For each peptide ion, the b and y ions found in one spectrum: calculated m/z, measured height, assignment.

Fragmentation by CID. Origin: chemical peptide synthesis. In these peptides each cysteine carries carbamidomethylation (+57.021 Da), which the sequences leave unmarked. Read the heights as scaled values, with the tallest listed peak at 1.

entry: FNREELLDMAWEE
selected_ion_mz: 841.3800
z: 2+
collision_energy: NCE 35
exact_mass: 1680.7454
mzs: [262.1186,277.1030,395.1981,418.2197,463.1823,509.2536,534.2195,547.2623,574.7739,610.2924,665.2599,676.3049,703.3321,767.8458,767.8534,780.2869,789.3890,893.3710,902.4730,1006.4550,1017.5000,1135.4976,1148.5405,1219.5776,1264.5402,1405.6569,1420.6414,1534.6842,1534.6995]
intensities: [0.01,0.08,0.11,0.02,0.46,0.03,0.16,0.07,0.07,0.15,0.25,0.23,0.38,0.69,0.69,0.48,1.00,0.13,0.74,0.09,0.35,0.07,0.38,0.76,0.02,0.42,0.01,0.02,0.02]
assignment: ["b2","y2","b6 2+","b3","y3","b8 2+","y4","b4","b9 2+","b10 2+","y5","b5","b11 2+","y12 2+","b12 2+","y6","b6","y7","b7","y8","b8","y9","b9","b10","y10","b11","y11","y12","b12"]

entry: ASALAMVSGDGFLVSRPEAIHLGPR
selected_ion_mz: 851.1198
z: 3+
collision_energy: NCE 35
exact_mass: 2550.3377
mzs: [272.1717,290.1717,329.1932,343.1976,382.2323,414.2347,442.2773,495.2800,545.2752,573.3306,579.3362,616.8466,644.3436,666.3807,692.4202,722.9228,731.3756,763.4573,781.9034,788.3971,796.4570,830.4298,882.4812,892.4999,903.4241,910.9919,930.4697,954.5079,960.4455,989.5527,1004.0422,1055.5411,1069.5624,1107.5139,1112.0831,1140.5939,1145.6538,1161.6230,1189.1202,1197.1416,1220.5980,1232.6858,1240.6576,1319.6664,1331.7543,1406.6985,1562.7996,1788.8949]
intensities: [0.01,0.01,0.01,0.02,0.01,0.04,0.01,0.02,0.06,0.08,0.01,0.15,0.08,0.09,0.01,0.06,0.05,0.01,0.01,0.01,0.03,0.01,0.11,0.01,0.03,0.70,0.01,1.00,0.01,0.06,0.62,0.01,0.64,0.03,0.01,0.01,0.01,0.04,0.01,0.01,0.02,0.01,0.01,0.03,0.01,0.01,0.01,0.01]
assignment: ["y2","y5 2+","y3","b4","y7 2+","b5","y4","y9 2+","b6","y10 2+","y5","y11 2+","b7","y12 2+","y6","y13 2+","b8","y7","b16 2+","b9","y14 2+","b17 2+","y16 2+","y8","b10","y17 2+","b19 2+","y18 2+","b11","y9","y19 2+","b21 2+","y20 2+","b12","b22 2+","b23 2+","y10","y22 2+","b24 2+","y23 2+","b13","y11","y24 2+","b14","y12","b15","b16","b18"]

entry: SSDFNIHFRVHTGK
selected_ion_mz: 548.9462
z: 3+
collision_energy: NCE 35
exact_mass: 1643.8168
mzs: [147.1128,175.0713,204.1343,271.1583,290.0983,305.1819,349.2088,401.1799,422.7430,437.1667,442.2408,491.2725,541.3093,602.2989,604.8360,664.2937,670.8284,678.3702,697.4104,721.3522,735.8837,749.8629,779.3997,801.3526,844.4788,948.4210,981.5377]
intensities: [0.01,0.09,0.01,0.01,0.07,0.03,0.01,0.01,0.06,0.02,0.03,0.23,0.09,0.02,0.17,0.03,0.06,0.43,0.01,0.03,1.00,0.09,0.10,0.01,0.01,0.01,0.01]
assignment: ["y1","b2","y2","y5 2+","b3","y3","y6 2+","b7 2+","y7 2+","b4","y4","y8 2+","y5","b10 2+","y10 2+","b6","b11 2+","y11 2+","y6","b12 2+","y12 2+","b13 2+","y13 2+","b7","y7","b8","y8"]

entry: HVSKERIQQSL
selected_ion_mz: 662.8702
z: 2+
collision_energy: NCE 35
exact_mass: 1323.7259
mzs: [219.1339,237.1346,324.1666,347.1925,452.2616,475.2511,489.7776,501.2906,544.8066,553.8069,581.3042,594.3408,597.3229,737.4053,744.4363,850.4894,873.4789,978.5479,1001.5738,1088.6058,1187.6743]
intensities: [0.01,0.34,0.02,0.02,0.04,0.03,0.05,0.02,0.09,0.27,0.01,0.15,0.38,0.04,0.08,0.10,0.16,0.10,0.13,1.00,0.08]
assignment: ["y2","b2","b3","y3","b4","y4","b8 2+","y8 2+","y9 2+","b9 2+","b5","y10 2+","b10 2+","b6","y6","b7","y7","b8","y8","y9","y10"]

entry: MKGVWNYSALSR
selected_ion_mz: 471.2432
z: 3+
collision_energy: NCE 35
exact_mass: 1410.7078
mzs: [159.0857,175.1190,188.1212,223.6397,260.1427,262.1510,267.1557,301.6596,317.1642,348.6874,358.6811,375.2350,405.7089,416.2326,440.2127,446.2722,483.7287,498.7485,519.2473,533.3042,548.2827,575.7893,576.7935,602.3119,619.3054,640.8409,696.3675,716.3549,810.4105,879.4182,966.4502,1037.4873]
intensities: [0.05,0.04,0.01,0.04,0.08,0.17,0.11,0.03,0.02,0.15,0.14,0.46,0.09,0.11,0.76,0.72,0.23,0.28,0.11,1.00,0.01,0.13,0.18,0.09,0.06,0.20,0.19,0.12,0.03,0.10,0.01,0.01]
assignment: ["b3 2+","y1","y3 2+","y4 2+","b2","y2","y5 2+","b5 2+","b3","y6 2+","b6 2+","y3","y7 2+","b4","b7 2+","y4","b8 2+","y8 2+","b9 2+","y5","y9 2+","b10 2+","y10 2+","b5","b11 2+","y11 2+","y6","b6","y7","b7","b8","b9"]